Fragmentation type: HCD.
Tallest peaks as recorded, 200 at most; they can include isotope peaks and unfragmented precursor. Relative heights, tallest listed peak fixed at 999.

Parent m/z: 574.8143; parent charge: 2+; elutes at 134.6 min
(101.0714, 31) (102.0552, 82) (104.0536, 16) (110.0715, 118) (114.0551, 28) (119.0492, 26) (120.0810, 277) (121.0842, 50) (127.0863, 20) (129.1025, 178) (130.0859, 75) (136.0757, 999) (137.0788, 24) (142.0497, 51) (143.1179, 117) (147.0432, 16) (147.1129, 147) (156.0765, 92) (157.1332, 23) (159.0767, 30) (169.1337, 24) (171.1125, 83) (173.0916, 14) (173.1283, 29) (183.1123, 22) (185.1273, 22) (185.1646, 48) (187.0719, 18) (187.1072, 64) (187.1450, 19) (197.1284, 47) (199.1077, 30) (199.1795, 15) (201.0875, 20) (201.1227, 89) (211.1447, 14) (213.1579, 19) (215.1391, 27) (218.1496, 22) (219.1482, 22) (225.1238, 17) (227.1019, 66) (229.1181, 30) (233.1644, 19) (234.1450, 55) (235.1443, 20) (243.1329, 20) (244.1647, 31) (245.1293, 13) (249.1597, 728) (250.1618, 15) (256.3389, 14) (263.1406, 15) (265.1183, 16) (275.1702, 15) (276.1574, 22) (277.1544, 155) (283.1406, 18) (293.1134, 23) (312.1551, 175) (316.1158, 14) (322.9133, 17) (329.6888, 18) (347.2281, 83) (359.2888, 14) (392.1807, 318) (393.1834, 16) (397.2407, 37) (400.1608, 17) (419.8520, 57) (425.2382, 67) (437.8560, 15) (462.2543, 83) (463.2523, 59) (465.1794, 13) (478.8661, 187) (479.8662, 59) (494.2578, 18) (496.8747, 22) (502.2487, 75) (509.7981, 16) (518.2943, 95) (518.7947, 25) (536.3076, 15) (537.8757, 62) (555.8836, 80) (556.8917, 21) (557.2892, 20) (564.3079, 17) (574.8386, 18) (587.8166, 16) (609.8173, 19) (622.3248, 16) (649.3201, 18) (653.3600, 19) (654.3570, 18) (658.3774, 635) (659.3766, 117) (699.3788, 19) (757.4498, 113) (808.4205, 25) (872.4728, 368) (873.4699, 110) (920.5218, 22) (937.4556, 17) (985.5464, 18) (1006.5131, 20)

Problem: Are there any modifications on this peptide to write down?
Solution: Negative.

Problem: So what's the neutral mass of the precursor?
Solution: 1147.614 Da, calculated as (m/z − 1.00728) × 2.

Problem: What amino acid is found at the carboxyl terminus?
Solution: Lysine (K).

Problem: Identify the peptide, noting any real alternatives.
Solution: YLDVPVDLSK
Match probability: 99%
Next best: -

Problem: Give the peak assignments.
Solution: y1-18 129.10 | y1-17 130.09 | immonium Y 136.08 | immonium Y 13C 137.08 | y1 147.11 | internal-VP-28 169.13 | internal-LS-28 173.13 | internal-LS-18 183.11 | internal-VP 197.13 | internal-LS 201.12 | internal-LD 229.12 | y2 234.15 | a2 249.16 | a2 13C 250.16 | b2 277.15 | internal-DVP 312.16 | y6(2+) 329.69 | y3 347.23 | b3 392.18 | b3 13C 393.18 | internal-LDVP 425.24 | y4 462.25 | y6 658.38 | y6 13C 659.38 | y7 757.45 | y8 872.47 | y8 13C 873.47 | y9 985.55

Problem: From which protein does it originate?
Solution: Lon protease homolog, mitochondrial (LONP1, P36776), residues 623 to 632.